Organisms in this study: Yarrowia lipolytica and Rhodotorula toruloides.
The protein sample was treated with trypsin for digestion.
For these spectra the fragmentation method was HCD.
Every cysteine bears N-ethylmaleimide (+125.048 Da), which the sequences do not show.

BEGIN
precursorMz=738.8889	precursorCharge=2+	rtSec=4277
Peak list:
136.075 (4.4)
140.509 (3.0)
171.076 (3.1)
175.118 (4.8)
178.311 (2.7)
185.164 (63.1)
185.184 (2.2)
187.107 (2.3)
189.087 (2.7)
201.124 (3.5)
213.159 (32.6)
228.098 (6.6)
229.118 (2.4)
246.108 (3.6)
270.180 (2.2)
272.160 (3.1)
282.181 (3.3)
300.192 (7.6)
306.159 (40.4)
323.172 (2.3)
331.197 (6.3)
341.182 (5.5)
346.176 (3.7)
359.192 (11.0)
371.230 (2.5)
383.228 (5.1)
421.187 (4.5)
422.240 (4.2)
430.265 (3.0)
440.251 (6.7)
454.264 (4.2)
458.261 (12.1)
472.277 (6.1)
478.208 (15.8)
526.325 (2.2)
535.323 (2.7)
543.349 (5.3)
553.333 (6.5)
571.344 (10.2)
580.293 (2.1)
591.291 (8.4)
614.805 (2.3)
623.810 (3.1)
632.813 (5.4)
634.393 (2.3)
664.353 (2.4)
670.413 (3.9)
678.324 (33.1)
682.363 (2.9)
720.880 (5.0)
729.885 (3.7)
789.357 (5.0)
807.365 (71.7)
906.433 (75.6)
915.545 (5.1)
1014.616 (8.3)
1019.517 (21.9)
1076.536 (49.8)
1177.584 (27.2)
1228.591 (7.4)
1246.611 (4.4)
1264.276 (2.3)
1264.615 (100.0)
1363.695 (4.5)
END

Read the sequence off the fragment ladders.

Converting the precursor at m/z 738.8889 (2+) to neutral mass gives 1475.763 Da.

y ions: C-terminus first, starting mass water plus a proton (19.018):
y1 175.118: +156.100 = R
y2 306.159: +131.041 = M
y3 421.187: +115.028 = D
y4 478.208: +57.021 = G
y5 591.291: +113.083 = L/I
y6 678.324: +87.033 = S
y7 807.365: +129.041 = E
y8 906.433: +99.068 = V
y9 1019.517: +113.084 = L/I
y10 1076.536: +57.019 = G
y11 1177.584: +101.048 = T
y12 1264.615: +87.031 = S
y13 1363.695: +99.080 = V
MH+ minus the last y ion: 113.08 = L/I

Beginning at a proton (1.007), read the b ions from the N-terminus:
b2 213.159: +212.152 = a gap (could be L/I + V, in either order)
b3 300.192: +87.033 = S
b5 458.261: +158.069 = a gap (could be A + S, or G + T, in either order)
b6 571.344: +113.083 = L/I
b7 670.413: +99.069 = V

For the matched peptide, LVSTGLVESLGDMR, the calculated mass is 1475.765 Da. Note that the steps do not separate L from I.

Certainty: very high
Explained peaks:
  1264.615 y12
  906.433 y8
  807.365 y7
  185.164 a2
  1076.536 y10
  306.159 y2
  678.324 y6
  213.159 b2
  1177.584 y11
  1019.517 y9
  478.208 y4
  458.261 b5
  359.192 int. STGL
  571.344 b6
  591.291 y5
  300.192 b3
  440.251 b5-H2O
  228.098 int. STG-H2O
  553.333 b6-H2O
  632.813 y12++
  543.349 a6
  383.228 b4-H2O
  789.357 y7-H2O
  175.118 y1
  421.187 y3
  1363.695 y13
  1246.611 y12-H2O
  670.413 b7
  729.885 parent-H2O++
  246.108 int. STG
  201.124 int. SL
  282.181 b3-H2O
  272.160 int. TGL
  171.076 int. ST-H2O
  623.810 y12-H2O++
  430.265 a5
  189.087 int. ST
  371.230 int. TGLV
  229.118 int. VE
  187.107 int. VS
  270.180 int. GLV
  580.293 y11-H2O++